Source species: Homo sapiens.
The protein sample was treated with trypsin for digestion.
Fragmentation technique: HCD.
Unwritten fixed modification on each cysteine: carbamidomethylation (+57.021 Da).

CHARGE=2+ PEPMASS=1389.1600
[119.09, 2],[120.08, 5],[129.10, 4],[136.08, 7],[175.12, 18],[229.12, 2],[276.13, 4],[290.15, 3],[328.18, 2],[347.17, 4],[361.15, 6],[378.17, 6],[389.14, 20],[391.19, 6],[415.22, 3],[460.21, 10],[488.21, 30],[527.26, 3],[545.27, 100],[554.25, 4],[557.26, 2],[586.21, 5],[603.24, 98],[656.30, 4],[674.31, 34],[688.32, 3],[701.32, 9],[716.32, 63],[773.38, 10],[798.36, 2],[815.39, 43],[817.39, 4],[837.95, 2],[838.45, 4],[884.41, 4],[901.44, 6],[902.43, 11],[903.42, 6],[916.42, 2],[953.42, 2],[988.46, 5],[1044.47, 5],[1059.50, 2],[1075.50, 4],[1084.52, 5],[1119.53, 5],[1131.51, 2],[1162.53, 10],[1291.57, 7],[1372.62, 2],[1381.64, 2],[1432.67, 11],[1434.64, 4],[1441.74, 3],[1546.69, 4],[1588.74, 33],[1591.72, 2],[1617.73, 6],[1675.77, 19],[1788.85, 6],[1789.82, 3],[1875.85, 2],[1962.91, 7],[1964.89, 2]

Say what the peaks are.
immonium Y: 136.08
y1: 175.12
internal DL: 229.12
y2: 290.15
internal VDL: 328.18
a3: 361.15
internal YVD: 378.17
b3: 389.14
y3: 391.19
b4: 488.21
y5-H2O: 527.26
y5: 545.27
b5-NH3: 586.21
b5: 603.24
y6-H2O: 656.30
y6: 674.31
b6: 716.32
y7: 773.38
b7-NH3: 798.36
b7: 815.39
b8-H2O: 884.41
y8: 901.44
b8: 902.43
y9: 988.46
y10: 1075.50
b10-H2O: 1084.52
y11: 1162.53
y12: 1291.57
y15: 1588.74
y16: 1675.77
y17: 1788.85
y19: 1962.91

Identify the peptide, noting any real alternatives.
1. (pyro)-QNYVDLVSSLSPSLESSSQVEPGTDR | 0.99

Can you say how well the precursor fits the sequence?
Calculation gives m/z 1389.1592, hence an error of +0.6 ppm.